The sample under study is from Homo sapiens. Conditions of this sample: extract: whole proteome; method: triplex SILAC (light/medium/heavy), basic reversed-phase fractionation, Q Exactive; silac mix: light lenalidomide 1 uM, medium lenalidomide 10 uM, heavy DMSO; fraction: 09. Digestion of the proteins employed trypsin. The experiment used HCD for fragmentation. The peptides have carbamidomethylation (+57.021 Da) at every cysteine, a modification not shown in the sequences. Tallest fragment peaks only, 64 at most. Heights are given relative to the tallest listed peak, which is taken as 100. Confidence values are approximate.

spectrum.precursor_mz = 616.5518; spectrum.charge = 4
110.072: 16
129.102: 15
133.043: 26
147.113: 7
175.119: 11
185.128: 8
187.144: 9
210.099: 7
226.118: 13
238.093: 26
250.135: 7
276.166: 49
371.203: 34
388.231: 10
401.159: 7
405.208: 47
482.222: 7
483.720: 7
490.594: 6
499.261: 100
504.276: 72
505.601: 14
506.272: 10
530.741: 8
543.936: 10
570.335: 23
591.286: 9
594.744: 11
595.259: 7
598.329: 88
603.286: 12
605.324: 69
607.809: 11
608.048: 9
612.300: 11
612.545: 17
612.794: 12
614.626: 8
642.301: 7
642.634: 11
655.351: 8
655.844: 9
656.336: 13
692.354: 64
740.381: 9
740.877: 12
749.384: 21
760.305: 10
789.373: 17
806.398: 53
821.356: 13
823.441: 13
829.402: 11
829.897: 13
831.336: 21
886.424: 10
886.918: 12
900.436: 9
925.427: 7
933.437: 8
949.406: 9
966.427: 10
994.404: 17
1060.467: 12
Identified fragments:
- y1 +R, 175.119
- y2 +T, 276.166
- y3 +E, 405.208
- y4 +V, 504.276
- y5 +T, 605.324
- y6 +S, 692.354
- y7 +N, 806.398
- y8 +C, 966.427
- y8++, 483.720
- y16++, 933.437
- b3 +RVD, 371.203
- b4 +Q, 499.261
- b4++, 250.135
- b5 +V, 598.329
- b7 +PQ, 823.441
- b11++, 655.351
- b13++ +ST, 749.384
- b14++ +C, 829.402
- b15++ +N, 886.424
- b15+++, 591.286
- y7-NH3, 789.373
- y8-NH3, 949.406
- b13-H2O++, 740.381
- b13-NH3++, 740.877
- a5, 570.335
- precursor-NH3++++, 612.300
- internal PQ, 226.118
- C(cam) immonium, 133.043
- precursor-NH3++++ M+1, 612.545
- precursor-NH3++++ M+2, 612.794
- b14++ M+1, 829.897
- b15++ M+1, 886.918
Proposed sequence: RVDQVPQKKDDSTCNSTVETR
Estimated probability: 0.99
Modifications: only the fixed ones | Theoretical neutral mass: 2462.1820 Da | Matched intensity: 71% | Protein: Sp110 nuclear body protein (SP110, Q9HB58) | Protein's organism: Homo sapiens | Neutral mass: 2462.178 Da